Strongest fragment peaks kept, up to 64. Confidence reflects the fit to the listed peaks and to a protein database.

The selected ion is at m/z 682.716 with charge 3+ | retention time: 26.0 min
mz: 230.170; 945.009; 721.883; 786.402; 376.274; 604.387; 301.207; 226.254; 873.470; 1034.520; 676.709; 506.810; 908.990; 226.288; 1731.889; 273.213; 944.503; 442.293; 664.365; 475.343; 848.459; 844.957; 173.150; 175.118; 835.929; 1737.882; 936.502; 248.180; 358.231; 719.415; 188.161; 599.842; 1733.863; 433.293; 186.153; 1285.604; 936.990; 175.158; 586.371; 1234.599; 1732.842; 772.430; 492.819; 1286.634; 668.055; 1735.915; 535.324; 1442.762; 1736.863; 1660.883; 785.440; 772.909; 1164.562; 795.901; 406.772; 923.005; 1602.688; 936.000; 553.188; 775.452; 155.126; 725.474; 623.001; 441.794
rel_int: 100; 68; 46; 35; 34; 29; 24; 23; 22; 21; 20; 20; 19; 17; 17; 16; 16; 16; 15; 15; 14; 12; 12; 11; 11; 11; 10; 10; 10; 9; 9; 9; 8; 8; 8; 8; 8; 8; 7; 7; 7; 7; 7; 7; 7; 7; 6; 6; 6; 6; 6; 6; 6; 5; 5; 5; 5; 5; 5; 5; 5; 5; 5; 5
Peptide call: unassigned

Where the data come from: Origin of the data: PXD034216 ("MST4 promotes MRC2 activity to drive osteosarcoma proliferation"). In terms of species, the sample is from Homo sapiens. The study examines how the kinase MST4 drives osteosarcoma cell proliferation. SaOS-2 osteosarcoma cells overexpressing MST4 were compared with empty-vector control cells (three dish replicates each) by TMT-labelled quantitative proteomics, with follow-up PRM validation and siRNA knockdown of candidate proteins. Conditions of this sample: strain: SaOS-2; material: osteosarcoma cells; tmt mix: MST4 overexpression and empty vector control, three replicates each. Digestion enzyme: trypsin. Which instrument and fragmentation? Orbitrap Fusion and HCD.